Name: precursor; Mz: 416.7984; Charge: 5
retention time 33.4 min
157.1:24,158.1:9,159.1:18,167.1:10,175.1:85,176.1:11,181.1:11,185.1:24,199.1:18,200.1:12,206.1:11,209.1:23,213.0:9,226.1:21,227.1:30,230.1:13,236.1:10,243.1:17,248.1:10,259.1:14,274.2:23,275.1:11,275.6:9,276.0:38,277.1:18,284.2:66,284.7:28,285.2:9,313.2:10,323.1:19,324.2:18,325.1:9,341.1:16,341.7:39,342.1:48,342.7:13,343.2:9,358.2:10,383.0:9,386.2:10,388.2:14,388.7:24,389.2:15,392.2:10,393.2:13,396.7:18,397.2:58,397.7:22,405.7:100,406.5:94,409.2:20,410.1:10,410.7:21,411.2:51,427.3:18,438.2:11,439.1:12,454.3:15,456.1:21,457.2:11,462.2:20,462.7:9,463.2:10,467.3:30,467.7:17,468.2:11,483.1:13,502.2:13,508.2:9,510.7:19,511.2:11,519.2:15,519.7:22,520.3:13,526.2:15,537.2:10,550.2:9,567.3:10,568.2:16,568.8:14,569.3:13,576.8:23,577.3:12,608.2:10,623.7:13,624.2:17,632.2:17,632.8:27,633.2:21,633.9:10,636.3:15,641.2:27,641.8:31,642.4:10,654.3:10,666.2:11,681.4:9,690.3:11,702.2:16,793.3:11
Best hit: DC[Carbamidomethyl]NKPSPEDNIQDRHVR (confident, 99%)
PTMs: carbamidomethylation on C2 | Precursor error: +0.2 ppm | Matched intensity: 26% | Protein: Ceruloplasmin (Cp, Q61147) | Protein positions: 355-371 | Organism: Mus musculus | Order not shown by the fragments: D1-C2, N3-S6, N10-I11
Explained peaks: 405.7 y(6)(2+) | 175.1 y(1) | 284.2 y(4)(2+) | 411.2 y(3) | 341.7 y(5)(2+) | 276.0 b(2) | 641.8 y(10)(2+) | 274.2 y(2) | 576.8 y(9)(2+) | 702.2 b(6) | 519.2 y(8)(2+) | 248.1 a(2) | 567.3 y(4)

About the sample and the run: Organism: Mus musculus. Digestion enzyme: trypsin. The fragment scans are low resolution (about ±0.5 m/z).